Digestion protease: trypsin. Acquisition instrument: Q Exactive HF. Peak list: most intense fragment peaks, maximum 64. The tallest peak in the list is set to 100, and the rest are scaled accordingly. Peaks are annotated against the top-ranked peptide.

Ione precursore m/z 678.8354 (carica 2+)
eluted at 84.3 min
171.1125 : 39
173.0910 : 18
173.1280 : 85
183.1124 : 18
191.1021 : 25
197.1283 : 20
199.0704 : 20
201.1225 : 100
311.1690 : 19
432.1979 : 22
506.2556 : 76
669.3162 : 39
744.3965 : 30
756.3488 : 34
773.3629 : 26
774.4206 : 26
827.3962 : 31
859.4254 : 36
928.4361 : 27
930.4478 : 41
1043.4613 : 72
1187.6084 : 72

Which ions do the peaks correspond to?
mz,ion
506.2556,y5
669.3162,y6
756.3488,y7
827.3962,y8
928.4361,y9
1043.4613,y10
201.1225,b2
183.1124,b2-H2O
173.1280,a2
173.0910,int(TA)

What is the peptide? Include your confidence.
LSIDTASYGTNSK
How sure: 99%
Other possibilities: nothing close

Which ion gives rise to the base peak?
The ion at m/z 201.1225 is b2, corresponding to the first 2 residues (LS), charge 1+.

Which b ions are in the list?
b2.

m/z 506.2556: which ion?
m/z 506.2556: y5, the last 5 residues (GTNSK), charge 1+.

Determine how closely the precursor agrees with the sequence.
The computed m/z is 678.8357; the error is therefore -0.5 ppm.